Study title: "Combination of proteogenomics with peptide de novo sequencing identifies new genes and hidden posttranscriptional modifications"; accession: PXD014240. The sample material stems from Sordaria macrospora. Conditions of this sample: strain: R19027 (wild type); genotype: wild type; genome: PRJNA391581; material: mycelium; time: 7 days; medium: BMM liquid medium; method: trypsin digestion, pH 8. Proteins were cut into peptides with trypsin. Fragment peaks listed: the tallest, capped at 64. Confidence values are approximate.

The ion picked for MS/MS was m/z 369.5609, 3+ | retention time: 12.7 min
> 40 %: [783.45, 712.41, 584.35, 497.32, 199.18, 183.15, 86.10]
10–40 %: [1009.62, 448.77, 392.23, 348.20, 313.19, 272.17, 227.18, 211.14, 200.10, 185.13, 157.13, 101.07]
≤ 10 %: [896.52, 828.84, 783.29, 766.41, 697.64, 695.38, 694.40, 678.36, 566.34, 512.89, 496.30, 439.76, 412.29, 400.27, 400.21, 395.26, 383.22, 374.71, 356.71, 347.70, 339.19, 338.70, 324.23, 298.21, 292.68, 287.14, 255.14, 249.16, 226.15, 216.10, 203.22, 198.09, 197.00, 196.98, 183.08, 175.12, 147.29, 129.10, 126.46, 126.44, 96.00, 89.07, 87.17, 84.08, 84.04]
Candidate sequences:
* PLIAQSPKPR 99%
Modified residues: none | Elemental formula: C50H87N15O13 | Mass error: +0.1 ppm | Explained intensity: 94% | Bond coverage: 9 of 9 | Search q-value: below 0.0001 | From protein: NADP-dependent oxidoreductase domain-containing protein (SMACR_09251, A0A8S8ZJJ8) | Neutral mass: 1105.661 Da | Peptide ends: one end was not made by the enzyme
Labelled peaks: immonium Q-NH3 84.04, immonium K-NH3 84.08, immonium L/I 86.10, immonium Q 101.07, internal-IA-CO 157.13, y1 175.12, a2 183.15, internal-IA 185.13, internal-QS-H2O 198.09, internal-LI-CO 199.18, internal-AQ 200.10, b2 211.14, internal-QS 216.10, internal-PK 226.15, internal-LI 227.18, y4++ 249.16, y2-NH3 255.14, y2 272.17, internal-AQS 287.14, y5++ 292.68, internal-LIA 298.21, internal-IAQ 313.19, b3 324.23, y6-H2O++ 347.70, y6-NH3++ 348.20, y6++ 356.71, y7-H2O++ 383.22, y7++ 392.23, b4 395.26, y3 400.27, y8-H2O++ 439.76, y8++ 448.77, y9-H2O++ 496.30, y4 497.32, y5-H2O 566.34, y5 584.35, y6-H2O 694.40, y6-NH3 695.38, y6 712.41, y7-NH3 766.41, y7 783.45, y8 896.52, y9 1009.62